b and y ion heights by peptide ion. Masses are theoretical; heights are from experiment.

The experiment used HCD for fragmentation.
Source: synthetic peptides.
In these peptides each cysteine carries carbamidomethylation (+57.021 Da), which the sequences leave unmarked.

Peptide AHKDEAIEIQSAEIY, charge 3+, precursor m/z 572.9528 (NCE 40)
182.081 ... 100 = y1
894.432 ... 28 = b8
209.103 ... 27 = b2
447.719 ... 22 = b8^2
765.389 ... 17 = b7
652.305 ... 14 = b6
295.165 ... 13 = y2
1007.516 ... 12 = b9
504.261 ... 11 = b9^2
581.268 ... 7 = b5
383.198 ... 7 = b7^2
452.225 ... 6 = b4
568.291 ... 5 = b10^2
337.198 ... 3 = b3
582.277 ... 3 = y5
611.807 ... 3 = b11^2
495.245 ... 3 = y4
1135.574 ... 2 = b10
326.656 ... 2 = b6^2
823.407 ... 2 = y14^2
1136.583 ... 1 = y10
1422.686 ... 1 = b13

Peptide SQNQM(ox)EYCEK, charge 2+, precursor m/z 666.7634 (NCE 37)
436.186 ... 100 = y3
216.098 ... 99 = b2
599.249 ... 69 = y4
728.292 ... 54 = y5
147.113 ... 41 = y1
875.327 ... 40 = y6
276.155 ... 30 = y2
1117.429 ... 28 = y8
330.141 ... 12 = b3

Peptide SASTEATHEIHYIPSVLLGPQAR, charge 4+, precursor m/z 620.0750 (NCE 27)
528.289 ... 100 = y5
471.267 ... 56 = y4
720.841 ... 53 = b13^2
918.960 ... 46 = b17^2
641.373 ... 44 = y6
862.418 ... 39 = b16^2
812.884 ... 25 = b15^2
236.137 ... 21 = y4^2
1440.675 ... 18 = b13
664.299 ... 17 = b12^2
264.648 ... 12 = y5^2
321.190 ... 9 = y6^2
754.457 ... 7 = y7
769.368 ... 6 = b14^2
374.215 ... 6 = y3
582.768 ... 5 = b11^2
175.119 ... 3 = y1
159.076 ... 2 = b2
1327.591 ... 2 = b12
1004.013 ... 2 = b19^2

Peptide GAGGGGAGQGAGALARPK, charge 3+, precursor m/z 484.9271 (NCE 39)
840.505 ... 100 = y9
712.446 ... 96 = y7
129.066 ... 68 = b2
471.304 ... 50 = y4
584.388 ... 45 = y5
186.087 ... 36 = b3
783.484 ... 29 = y8
1025.585 ... 26 = y11
243.109 ... 22 = b4
655.425 ... 20 = y6
244.166 ... 19 = y2
300.130 ... 17 = b5
513.296 ... 14 = y11^2
400.267 ... 14 = y3
968.564 ... 13 = y10
357.152 ... 7 = b6
662.858 ... 7 = y16^2
356.727 ... 7 = y7^2
292.698 ... 6 = y5^2
420.756 ... 6 = y9^2
485.210 ... 5 = b8
577.325 ... 5 = y13^2
605.836 ... 5 = y14^2
548.815 ... 4 = y12^2
147.113 ... 4 = y1
634.347 ... 4 = y15^2
428.189 ... 3 = b7
670.290 ... 1 = b10
392.245 ... 1 = y8^2
613.269 ... 1 = b9
484.785 ... 1 = y10^2
328.216 ... 1 = y6^2

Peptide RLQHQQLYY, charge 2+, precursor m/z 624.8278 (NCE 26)
452.759 ... 100 = b7^2
396.217 ... 54 = b6^2
534.291 ... 50 = b8^2
904.511 ... 18 = b7
345.145 ... 17 = y2
535.310 ... 10 = b4
663.369 ... 10 = b5
791.427 ... 10 = b6
398.251 ... 4 = b3
332.188 ... 3 = b5^2
851.405 ... 3 = y6
458.229 ... 2 = y3
586.287 ... 2 = y4
182.081 ... 2 = y1
1067.574 ... 1 = b8
714.346 ... 1 = y5
270.192 ... 1 = b2
979.463 ... 1 = y7